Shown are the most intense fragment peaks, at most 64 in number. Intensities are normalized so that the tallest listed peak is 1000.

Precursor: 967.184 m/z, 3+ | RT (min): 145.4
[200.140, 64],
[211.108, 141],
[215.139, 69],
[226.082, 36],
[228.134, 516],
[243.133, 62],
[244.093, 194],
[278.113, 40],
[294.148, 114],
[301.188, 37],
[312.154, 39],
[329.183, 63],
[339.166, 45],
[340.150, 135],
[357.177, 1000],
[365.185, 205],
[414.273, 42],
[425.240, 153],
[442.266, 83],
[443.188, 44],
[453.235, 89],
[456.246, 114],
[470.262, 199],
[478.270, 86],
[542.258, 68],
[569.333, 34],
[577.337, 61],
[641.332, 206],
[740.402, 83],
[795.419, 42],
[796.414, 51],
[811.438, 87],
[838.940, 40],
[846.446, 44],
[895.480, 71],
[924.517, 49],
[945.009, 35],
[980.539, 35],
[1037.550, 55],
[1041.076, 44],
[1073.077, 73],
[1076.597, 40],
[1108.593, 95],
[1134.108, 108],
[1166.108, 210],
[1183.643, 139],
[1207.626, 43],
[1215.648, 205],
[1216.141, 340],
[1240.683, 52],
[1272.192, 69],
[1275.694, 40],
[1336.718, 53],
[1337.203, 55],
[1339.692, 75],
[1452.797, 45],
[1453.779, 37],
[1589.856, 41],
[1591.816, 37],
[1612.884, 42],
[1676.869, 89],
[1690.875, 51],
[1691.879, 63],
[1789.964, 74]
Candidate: LNEIVDAANAVISHIDQTALAVYIAM[Oxidation]K
Reliability: confident
PTMs: oxidation on M26 | Chemical formula: C128H211N33O41S | Calculated mass: 2898.5161 Da | Explained intensity: 88% | Bonds covered: 21 of 26 | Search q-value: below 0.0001 | Protein match: Tripeptidyl-peptidase 2 (TPP2, P29144) | Organism: Homo sapiens | Order not shown by the fragments: L1-N2, D16-A19, M26-K27
Annotation: 200.140 [a2] | 211.108 [b2-NH3] | 215.139 [internal EI-CO] | 226.082 [internal NE-H2O] | 228.134 [b2] | 243.133 [internal EI] | 244.093 [internal NE] | 294.148 [y2] | 301.188 [y3-CH4SO] | 329.183 [a3] | 339.166 [b3-H2O] | 340.150 [b3-NH3] | 357.177 [b3] | 365.185 [y3] | 414.273 [y4-CH4SO] | 442.266 [a4] | 453.235 [b4-NH3] | 456.246 [internal NEIV] | 470.262 [b4] | 478.270 [y4] | 569.333 [b5] | 577.337 [y5-CH4SO] | 641.332 [y5] | 740.402 [y6] | 795.419 [y14^2+] | 811.438 [y7] | 838.940 [y15^2+] | 895.480 [y16^2+] | 924.517 [y8] | 945.009 [y17^2+] | 980.539 [y18^2+] | 1037.550 [y19^2+] | 1041.076 [y20-CH4SO^2+] | 1073.077 [y20^2+] | 1076.597 [y21-CH4SO^2+] | 1108.593 [y21^2+] | 1134.108 [y22-CH4SO^2+] | 1166.108 [y22^2+] | 1183.643 [y23-CH4SO^2+] | 1207.626 [y11-NH3] | 1215.648 [y23^2+] | 1216.141 [y23^2+ M+1] | 1272.192 [y24^2+] | 1275.694 [y12-CH4SO] | 1336.718 [y25^2+] | 1339.692 [y12] | 1452.797 [y13] | 1589.856 [y14] | 1676.869 [y15] | 1789.964 [y16]

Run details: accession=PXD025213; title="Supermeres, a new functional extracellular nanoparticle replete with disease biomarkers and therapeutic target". organism=Homo sapiens. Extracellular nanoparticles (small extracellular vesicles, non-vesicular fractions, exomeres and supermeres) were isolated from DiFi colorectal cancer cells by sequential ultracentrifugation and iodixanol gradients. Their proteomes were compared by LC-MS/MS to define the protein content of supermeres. Digest: trypsin. Acquired on Q Exactive Plus with HCD.